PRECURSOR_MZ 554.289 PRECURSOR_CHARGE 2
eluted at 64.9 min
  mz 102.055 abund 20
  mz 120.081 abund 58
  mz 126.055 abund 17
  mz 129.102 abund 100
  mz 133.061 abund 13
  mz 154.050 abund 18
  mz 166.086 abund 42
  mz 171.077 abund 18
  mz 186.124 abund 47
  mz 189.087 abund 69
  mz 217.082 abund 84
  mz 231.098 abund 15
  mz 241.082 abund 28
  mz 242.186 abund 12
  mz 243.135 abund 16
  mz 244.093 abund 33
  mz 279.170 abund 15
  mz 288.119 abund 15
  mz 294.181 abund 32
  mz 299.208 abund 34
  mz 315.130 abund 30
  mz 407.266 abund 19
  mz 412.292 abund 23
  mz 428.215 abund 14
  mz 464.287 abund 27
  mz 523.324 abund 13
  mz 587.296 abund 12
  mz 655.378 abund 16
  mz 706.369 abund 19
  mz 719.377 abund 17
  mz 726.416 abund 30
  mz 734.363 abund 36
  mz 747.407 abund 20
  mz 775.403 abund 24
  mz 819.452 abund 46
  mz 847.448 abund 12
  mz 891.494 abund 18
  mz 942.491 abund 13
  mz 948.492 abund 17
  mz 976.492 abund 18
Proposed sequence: SEADQLGKIF
Assignment confidence: 99%
Other contenders: none in contention
Molecular formula: C49H78N12O17
Order not shown by the fragments: S1-E2, D4-L6
Interpreted peaks:
- 217.082: b2
- 189.087: a2
- 120.081: imm F
- 166.086: y1
- 299.208: int(LGK)
- 315.130: int(ADQ)
- 464.287: y4
- 412.292: int(LGKI)
- 102.055: imm E
- 407.266: y3
- 891.494: y8
- 279.170: y2
- 288.119: b3
- 428.215: int(ADQL)
- 942.491: b9

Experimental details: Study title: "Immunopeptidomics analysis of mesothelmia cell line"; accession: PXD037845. The sample is from Homo sapiens. A protease was not used on the sample before the peptides were measured. Acquisition was done on Orbitrap Fusion.